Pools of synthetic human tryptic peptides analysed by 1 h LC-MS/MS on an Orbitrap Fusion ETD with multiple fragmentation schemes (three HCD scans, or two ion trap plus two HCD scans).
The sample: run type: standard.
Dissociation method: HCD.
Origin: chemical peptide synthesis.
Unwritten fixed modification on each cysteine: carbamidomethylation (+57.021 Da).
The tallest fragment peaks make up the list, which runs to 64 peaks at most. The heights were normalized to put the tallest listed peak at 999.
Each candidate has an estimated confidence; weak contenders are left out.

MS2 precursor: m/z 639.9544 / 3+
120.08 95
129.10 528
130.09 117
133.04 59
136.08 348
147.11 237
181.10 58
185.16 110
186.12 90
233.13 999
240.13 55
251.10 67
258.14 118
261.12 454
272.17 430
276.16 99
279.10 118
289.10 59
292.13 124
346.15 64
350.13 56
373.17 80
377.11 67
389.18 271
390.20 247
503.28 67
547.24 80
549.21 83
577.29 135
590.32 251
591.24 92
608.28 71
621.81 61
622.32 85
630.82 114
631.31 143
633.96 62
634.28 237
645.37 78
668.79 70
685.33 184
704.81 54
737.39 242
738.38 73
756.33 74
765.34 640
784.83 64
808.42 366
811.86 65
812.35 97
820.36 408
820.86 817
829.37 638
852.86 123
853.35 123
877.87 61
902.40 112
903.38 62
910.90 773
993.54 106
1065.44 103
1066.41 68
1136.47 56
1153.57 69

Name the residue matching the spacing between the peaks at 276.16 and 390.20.
The residue mass of asparagine (N) is 114.04, which matches the gap of 114.04.

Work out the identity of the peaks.
147.11 y1
276.16 y2
390.20 y3
503.28 y4
590.32 y5
737.39 y6
808.42 y7
993.54 y9
1153.57 y10
577.29 y10(2+)
685.33 y12(2+)
765.34 y13(2+)
829.37 y14(2+)
910.90 y15(2+)
261.12 b2
389.18 b3
549.21 b4
591.24 b10(2+)
129.10 y1-H2O
130.09 y1-NH3
258.14 y2-H2O
373.17 y3-NH3
820.36 y14-H2O(2+)
820.86 y14-NH3(2+)
902.40 y15-NH3(2+)
756.33 b13-NH3(2+)
877.87 b15-NH3(2+)
233.13 a2
634.28 prec-NH3(3+)
186.12 internal-GK
289.10 internal-QC
292.13 internal-YQ
346.15 internal-CGK
377.11 internal-CSE
120.08 Imm-F
133.04 Imm-C(cam)
136.08 Imm-Y

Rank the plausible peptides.
- PYQCSECGKAFSINEK - 99%

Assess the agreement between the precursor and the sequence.
The calculated m/z equals 639.9538; accordingly, the error equals +0.9 ppm.

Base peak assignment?
m/z 233.13: a2, the first 2 residues (PY), charge 1+, minus CO.

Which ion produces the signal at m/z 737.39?
What appears at m/z 737.39 is y6, namely the last 6 residues (FSINEK), charge 1+.

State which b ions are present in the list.
b2, b3, b4 and b10.